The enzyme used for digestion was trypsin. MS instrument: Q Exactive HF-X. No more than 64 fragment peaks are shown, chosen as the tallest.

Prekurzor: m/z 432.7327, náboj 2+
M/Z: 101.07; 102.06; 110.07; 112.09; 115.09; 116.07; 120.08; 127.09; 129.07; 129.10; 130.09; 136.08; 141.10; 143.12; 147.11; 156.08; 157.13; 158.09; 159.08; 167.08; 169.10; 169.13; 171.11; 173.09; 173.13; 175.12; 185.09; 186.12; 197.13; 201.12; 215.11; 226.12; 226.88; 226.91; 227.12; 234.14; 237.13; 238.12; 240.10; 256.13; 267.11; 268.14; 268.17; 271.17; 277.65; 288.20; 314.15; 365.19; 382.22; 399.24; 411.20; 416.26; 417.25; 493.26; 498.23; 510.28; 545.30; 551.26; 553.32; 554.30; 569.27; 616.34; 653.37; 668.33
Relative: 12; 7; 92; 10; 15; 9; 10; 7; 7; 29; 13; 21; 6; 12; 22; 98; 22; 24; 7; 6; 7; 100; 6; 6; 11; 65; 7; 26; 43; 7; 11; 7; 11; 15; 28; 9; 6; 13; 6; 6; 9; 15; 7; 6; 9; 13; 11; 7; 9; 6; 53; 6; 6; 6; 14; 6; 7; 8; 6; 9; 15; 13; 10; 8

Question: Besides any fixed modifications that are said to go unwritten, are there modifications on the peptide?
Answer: None to report.

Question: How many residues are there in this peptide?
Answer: 9 residues.

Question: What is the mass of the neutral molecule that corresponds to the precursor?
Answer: From (m/z − 1.00728) × 2 we get 863.451 Da.

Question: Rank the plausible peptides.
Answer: VPVASPSAH, very strong

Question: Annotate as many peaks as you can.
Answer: 110.07 [Imm-H]; 143.12 [internal VA-CO]; 156.08 [y1]; 159.08 [internal AS]; 167.08 [internal SP-H2O]; 169.13 [a2]; 171.11 [internal VA]; 185.09 [internal SP]; 197.13 [b2]; 227.12 [y2]; 238.12 [internal ASP-H2O]; 256.13 [internal ASP]; 268.17 [internal PVA]; 314.15 [y3]; 411.20 [y4]; 498.23 [y5]; 551.26 [y6-H2O]; 569.27 [y6]; 668.33 [y7]

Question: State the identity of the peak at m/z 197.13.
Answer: m/z 197.13 is due to b2, that is, the first 2 residues (VP), charge 1+.

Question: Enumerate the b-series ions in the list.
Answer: b2.